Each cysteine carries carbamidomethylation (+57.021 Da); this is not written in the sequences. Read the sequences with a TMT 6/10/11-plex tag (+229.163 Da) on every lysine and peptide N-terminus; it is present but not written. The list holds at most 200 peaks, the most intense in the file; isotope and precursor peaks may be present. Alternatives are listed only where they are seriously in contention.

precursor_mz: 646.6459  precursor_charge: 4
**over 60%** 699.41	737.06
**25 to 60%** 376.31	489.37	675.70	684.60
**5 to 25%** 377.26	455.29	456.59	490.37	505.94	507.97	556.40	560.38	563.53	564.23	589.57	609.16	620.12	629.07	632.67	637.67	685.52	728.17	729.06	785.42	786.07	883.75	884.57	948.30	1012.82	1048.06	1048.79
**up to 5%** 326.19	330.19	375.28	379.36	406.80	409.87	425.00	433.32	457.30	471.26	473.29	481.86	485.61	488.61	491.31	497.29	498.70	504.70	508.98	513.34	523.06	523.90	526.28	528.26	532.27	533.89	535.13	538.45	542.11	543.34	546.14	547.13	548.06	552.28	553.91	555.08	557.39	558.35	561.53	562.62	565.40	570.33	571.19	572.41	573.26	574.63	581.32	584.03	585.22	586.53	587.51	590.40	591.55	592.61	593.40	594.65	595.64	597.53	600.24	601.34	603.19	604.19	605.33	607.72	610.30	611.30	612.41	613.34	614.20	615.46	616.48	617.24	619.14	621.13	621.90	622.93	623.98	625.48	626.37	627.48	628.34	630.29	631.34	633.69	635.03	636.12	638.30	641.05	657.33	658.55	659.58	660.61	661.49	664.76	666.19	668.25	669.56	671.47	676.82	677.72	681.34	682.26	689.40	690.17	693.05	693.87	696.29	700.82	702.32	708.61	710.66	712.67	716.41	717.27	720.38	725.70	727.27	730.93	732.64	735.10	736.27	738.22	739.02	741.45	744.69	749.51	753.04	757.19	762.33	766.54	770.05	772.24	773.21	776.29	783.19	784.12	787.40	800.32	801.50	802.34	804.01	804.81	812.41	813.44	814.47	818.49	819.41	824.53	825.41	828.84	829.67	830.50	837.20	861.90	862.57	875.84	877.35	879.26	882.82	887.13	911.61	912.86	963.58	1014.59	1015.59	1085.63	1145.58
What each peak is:
| m/z | ion |
|---|---|
| 376.31 | y1 |
| 489.37 | y2 |
| 560.38 | y3 |
| 689.40 | y4 |
| 818.49 | y5 |
| 1014.59 | y7 |
| 507.97 | y7++ |
| 741.45 | b5 |
| 911.61 | b7 |
| 456.59 | b7++ |
| 684.60 | b9++ |
| 728.17 | b10++ |
| 785.42 | b11++ |
| 883.75 | b13++ |
| 675.70 | b9-H2O++ |
| 377.26 | y1 isotope |
| 490.37 | y2 isotope |
| 561.53 | y3 isotope |
| 1015.59 | y7 isotope |
Potential peptides: {"LGILDAVVKSDPVEEAIK": "99%"}
Matched intensity: 31% | Bonds covered: 10 of 17 | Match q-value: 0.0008 | Protein: Peroxisomal bifunctional enzyme (Ehhadh, P07896) | Residues: 165-182 | Taxon: Rattus norvegicus

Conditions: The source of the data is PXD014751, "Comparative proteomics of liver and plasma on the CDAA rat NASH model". The sample originates from Rattus norvegicus. Sample details: strain: Han Wistar (RjHan:WI); time: 12 weeks on diet; diet: CDAA and CSAA animals mixed in one TMT plex. The sample was digested using trypsin. Measured on Orbitrap Fusion Lumos (CID). The fragment scans are low resolution (about ±0.5 m/z).